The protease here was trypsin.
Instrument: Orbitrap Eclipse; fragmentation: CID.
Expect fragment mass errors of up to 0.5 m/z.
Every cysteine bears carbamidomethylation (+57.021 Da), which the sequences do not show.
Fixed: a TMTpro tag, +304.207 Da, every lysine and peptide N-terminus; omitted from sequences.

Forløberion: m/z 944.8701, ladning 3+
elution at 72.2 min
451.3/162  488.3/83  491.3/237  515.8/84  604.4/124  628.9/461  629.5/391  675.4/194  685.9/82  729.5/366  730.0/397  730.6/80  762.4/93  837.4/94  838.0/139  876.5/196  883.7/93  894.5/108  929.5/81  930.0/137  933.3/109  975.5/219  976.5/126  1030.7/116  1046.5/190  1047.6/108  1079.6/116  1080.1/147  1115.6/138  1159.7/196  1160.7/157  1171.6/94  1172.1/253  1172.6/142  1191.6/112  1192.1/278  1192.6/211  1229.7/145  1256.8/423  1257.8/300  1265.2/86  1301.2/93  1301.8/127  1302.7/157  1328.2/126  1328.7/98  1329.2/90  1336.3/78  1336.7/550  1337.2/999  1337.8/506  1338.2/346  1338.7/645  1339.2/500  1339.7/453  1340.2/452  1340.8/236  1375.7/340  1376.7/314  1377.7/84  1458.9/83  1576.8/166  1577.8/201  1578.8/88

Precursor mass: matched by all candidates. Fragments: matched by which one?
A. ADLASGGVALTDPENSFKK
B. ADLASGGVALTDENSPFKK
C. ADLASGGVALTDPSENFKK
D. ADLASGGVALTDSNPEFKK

D - ADLASGGVALTDSNPEFKK. Totals of matched b and y ions: 21 for A, 22 for B, 21 for C and 25 for D.

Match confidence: 0.99
Interpreted peaks: 451.3 (y1 +K) | 883.7 (y2 +K) | 1030.7 (y3 +F) | 1256.8 (y5 +PE) | 628.9 (y5²⁺) | 685.9 (y6²⁺ +N) | 729.5 (y7²⁺ +S) | 894.5 (y10²⁺ +LTD) | 930.0 (y11²⁺ +A) | 1079.6 (y15²⁺) | 1115.6 (y16²⁺ +A) | 1172.1 (y17²⁺ +L) | 491.3 (b2 +AD) | 604.4 (b3 +L) | 675.4 (b4 +A) | 762.4 (b5 +S) | 876.5 (b7 +GG) | 1046.5 (b9 +VA) | 1375.7 (b12 +LTD) | 1576.8 (b14 +SN) | 1192.1 (b18²⁺) | 837.4 (y9²⁺ or b15²⁺) | 975.5 (b8 or b17²⁺) | 1159.7 (y4 or b10) | 1047.6 (b9+i) | 1257.8 (y5+i) | 1376.7 (b12+i) | 1577.8 (b14+i)